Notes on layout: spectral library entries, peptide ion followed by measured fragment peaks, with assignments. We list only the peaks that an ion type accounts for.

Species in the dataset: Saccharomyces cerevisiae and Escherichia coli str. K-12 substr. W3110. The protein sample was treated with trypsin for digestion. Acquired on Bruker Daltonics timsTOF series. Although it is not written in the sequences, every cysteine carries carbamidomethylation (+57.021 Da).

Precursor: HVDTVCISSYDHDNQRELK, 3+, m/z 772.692
746.333	13	y12²⁺
787.445	19	y6
982.958	19	y16²⁺
1039.521	97	y8
1040.483	127	y17²⁺
1090.003	45	y18²⁺
1491.680	27	y12
1529.632	21	b13
1604.742	12	y13
1764.801	27	y14
2160.974	11	y18-H2O
2169.959	44	b18
2179.000	64	y18
2316.058	999	precursor
Confidence: 99%

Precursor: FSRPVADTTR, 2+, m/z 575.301
377.215	78	y3
380.201	14	y7²⁺
391.211	31	b3
563.280	15	y5
587.336	16	b5
658.375	16	b6
742.380	18	y7-NH3
759.399	136	y7
773.393	128	b7
856.433	21	b8-H2O
874.440	17	b8
985.505	19	y9-NH3
1149.596	999	precursor
Confidence: 99%